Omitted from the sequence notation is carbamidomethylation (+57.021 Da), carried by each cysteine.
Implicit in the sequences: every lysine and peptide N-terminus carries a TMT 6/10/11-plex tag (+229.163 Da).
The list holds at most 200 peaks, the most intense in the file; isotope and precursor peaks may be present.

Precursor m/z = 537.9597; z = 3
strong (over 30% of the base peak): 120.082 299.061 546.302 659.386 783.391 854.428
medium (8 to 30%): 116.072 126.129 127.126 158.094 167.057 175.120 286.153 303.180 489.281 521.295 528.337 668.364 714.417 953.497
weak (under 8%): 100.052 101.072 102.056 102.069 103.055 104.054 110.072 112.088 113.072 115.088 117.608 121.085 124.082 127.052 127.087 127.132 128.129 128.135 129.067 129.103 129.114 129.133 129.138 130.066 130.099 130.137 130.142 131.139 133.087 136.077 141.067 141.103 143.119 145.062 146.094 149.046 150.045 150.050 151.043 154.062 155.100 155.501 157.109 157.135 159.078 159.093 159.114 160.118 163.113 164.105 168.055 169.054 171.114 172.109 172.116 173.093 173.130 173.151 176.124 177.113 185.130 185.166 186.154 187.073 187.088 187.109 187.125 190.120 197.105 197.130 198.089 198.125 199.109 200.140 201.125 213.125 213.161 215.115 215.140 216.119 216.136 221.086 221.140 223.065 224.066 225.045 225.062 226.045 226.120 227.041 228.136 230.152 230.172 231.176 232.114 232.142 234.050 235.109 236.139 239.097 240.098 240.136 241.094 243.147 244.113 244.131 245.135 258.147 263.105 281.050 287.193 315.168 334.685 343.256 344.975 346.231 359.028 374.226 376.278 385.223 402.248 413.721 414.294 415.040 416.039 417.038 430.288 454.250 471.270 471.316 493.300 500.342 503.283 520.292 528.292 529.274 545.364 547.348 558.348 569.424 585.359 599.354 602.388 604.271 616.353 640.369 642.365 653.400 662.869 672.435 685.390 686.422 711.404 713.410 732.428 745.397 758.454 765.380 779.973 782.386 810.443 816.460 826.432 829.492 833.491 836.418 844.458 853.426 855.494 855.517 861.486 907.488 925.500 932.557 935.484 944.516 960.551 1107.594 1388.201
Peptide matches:
- GSFFDAVIGSVAGR	0.99
Modifications: only the fixed ones | Molecular formula: C70[13C]4H115N18[15N]O21 | Calculated monoisotopic mass: 1610.8619 Da | Mass error: -2.9 ppm | Intensity explained: 71% | Bond coverage: 13 of 13
Peak labels:
y1 175.12
y2 232.14
y3 303.18
y4 402.25
y5 489.28
y6 546.30
y7 659.39
y8 758.45
y9 829.49
y10 944.52
b1 287.19
b2 374.23
b3 521.30
b4 668.36
b5 783.39
b6 854.43
b7 953.50
y1-H2O 157.11
y1-NH3 158.09
y2-NH3 215.12
y3-NH3 286.15
y4-NH3 385.22
y5-H2O 471.27
y5-H2O²⁺ 236.14
y6-H2O 528.29
y6-NH3 529.27
y7-NH3 642.37
b3-H2O 503.28
b5-H2O 765.38
b6-H2O 836.42
b7-H2O 935.48
a2 346.23
a3 493.30
a4 640.37
a6 826.43
a7 925.50
int. AG-CO 101.07
int. GS-H2O 127.05
int. AG 129.07
int. AV-CO 143.12
int. GS 145.06
int. DA-CO 159.08
int. SV-CO 159.11
int. AV 171.11
int. VI-CO 185.17
int. DA 187.07
int. SV 187.11
int. VI 213.16
int. GSV-H2O 226.12
int. VAG 228.14
int. SF 235.11
int. IGS-H2O 240.14
int. GSV 244.13
int. IGS 258.15
int. FD 263.11
int. GSVA 315.17
imm. R-NH3 112.09
imm. F 120.08
imm. R 129.11
cleaved tag 230.17
reporter ion 126.13
reporter ion 127.13
reporter ion 127.13
reporter ion 128.13
reporter ion 128.14
reporter ion 129.13
reporter ion 129.14
reporter ion 130.14
reporter ion 130.14
reporter ion 131.14
imm. F+i 121.09
int. SV-CO+i 160.12
int. AV+i 172.12
y1+i 176.12
y2-NH3+i 216.12
cleaved tag+i 231.18
int. GSV+i 245.14

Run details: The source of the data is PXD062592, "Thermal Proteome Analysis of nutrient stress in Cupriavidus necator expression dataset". Organism of origin: Cupriavidus necator H16. Recorded for this sample: strain: H16; material: cells. The proteins had been digested by trypsin. Spectrometer: Q Exactive. Multiply charged fragments may be listed at their singly charged m/z, since the data were charge-deconvoluted.